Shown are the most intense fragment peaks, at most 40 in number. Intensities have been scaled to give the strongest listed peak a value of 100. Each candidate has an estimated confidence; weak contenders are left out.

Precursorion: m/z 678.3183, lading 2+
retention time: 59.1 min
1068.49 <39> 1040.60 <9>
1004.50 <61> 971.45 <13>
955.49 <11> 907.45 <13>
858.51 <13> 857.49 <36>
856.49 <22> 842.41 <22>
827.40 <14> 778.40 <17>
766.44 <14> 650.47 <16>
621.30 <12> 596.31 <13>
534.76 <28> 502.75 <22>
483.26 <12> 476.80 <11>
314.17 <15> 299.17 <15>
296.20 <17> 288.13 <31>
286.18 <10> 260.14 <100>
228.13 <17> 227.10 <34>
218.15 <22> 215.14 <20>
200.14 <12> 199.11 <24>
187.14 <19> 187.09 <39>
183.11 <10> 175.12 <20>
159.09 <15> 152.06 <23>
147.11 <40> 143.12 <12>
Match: TWPEVM(ox)QYSAK, probability 0.99
Modifications: oxidation on M6 | Elemental formula: C61H90N14O19S | Theoretical neutral mass: 1354.6227 Da | Error: -0.5 ppm | Matched intensity: 42% | Bonds covered: 6 of 10 | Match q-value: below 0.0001 | Observed mass: 1354.622 Da
Identified fragments: y1 (147.11), imm. W (159.09), y2-H2O (200.14), y2 (218.15), a2 (260.14), b2 (288.13), y9-CH4SO²⁺ (502.75), y9²⁺ (534.76), y5 (596.31), y7 (842.41), y8-CH4SO (907.45), y8 (971.45), y9 (1068.49)

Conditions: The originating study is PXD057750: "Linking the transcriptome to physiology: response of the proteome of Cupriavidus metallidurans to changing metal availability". The sample under study is from Cupriavidus metallidurans CH34. The sample: medium: Tris-buffered mineral salt medium with sodium gluconate. Proteolysis: trypsin. Data were collected with HCD fragmentation on Orbitrap Exploris 480.